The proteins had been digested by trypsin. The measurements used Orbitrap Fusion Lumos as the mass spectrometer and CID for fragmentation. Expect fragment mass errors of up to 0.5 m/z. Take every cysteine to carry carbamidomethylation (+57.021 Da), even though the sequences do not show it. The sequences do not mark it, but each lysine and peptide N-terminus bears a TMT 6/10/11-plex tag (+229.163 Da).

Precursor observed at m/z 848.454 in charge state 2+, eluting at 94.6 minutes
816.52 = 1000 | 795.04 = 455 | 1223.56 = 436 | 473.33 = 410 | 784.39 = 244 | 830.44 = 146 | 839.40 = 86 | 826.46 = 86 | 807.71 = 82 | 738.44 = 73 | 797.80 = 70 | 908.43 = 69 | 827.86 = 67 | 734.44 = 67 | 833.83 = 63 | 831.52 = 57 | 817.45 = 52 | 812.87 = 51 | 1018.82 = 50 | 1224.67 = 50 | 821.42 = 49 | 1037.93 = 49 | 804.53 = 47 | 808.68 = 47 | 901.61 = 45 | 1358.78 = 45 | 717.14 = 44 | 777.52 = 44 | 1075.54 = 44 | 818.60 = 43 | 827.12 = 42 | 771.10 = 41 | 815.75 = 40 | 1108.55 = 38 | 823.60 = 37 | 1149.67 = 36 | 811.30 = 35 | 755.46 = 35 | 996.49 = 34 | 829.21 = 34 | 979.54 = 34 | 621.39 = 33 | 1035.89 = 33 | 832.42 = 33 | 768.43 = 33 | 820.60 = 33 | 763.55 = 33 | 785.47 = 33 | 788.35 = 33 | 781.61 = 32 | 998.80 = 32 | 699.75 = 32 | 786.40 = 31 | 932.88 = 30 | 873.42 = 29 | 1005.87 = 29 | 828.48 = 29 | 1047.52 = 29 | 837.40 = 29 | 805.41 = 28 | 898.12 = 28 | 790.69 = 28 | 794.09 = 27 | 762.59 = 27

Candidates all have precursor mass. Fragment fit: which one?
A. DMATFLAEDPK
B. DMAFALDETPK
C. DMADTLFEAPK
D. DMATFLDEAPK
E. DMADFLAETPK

DMATFLAEDPK, candidate A. Matched b and y fragment ions: 10 for A, 4 for B, 5 for C, 7 for D and 3 for E.

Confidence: 99%
Fragment annotation: y2 at 473.33 | y5 at 788.35 | parent-H2O²⁺ at 839.40 | b6 at 908.43 | b7 at 979.54 | b8 at 1108.55 | y8 at 1149.67 | b9 at 1223.56 | b9 M+1 at 1224.67